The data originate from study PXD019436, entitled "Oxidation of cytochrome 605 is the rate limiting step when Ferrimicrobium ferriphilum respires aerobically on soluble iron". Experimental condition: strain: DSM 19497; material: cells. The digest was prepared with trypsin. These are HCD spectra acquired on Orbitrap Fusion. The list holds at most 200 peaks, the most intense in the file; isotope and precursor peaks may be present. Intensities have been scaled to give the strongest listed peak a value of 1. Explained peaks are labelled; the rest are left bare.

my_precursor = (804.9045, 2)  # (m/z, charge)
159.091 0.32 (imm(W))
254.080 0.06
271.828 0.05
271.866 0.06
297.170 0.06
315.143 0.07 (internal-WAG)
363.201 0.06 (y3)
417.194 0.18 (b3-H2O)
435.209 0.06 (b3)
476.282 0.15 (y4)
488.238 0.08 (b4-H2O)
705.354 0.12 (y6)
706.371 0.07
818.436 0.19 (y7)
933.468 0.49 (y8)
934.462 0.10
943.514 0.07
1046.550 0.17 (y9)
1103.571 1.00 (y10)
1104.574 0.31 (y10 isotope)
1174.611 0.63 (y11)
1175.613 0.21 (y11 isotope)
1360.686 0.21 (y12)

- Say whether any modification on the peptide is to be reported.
  No.

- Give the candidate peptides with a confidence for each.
  - FTWAGLDLNDISTR | almost certain, 99%

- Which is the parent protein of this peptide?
  D-glycero-alpha-D-manno-heptose 1-phosphate guanylyltransferase (hddC2, A0A0D8FXH3), residues 676 to 689.

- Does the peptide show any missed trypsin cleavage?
  Zero.

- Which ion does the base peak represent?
  The peak at m/z 1103.571 belongs to y10, i.e. the last 10 residues (GLDLNDISTR), charge 1+.

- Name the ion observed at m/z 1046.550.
  The m/z 1046.550 peak is y9, meaning the last 9 residues (LDLNDISTR), charge 1+.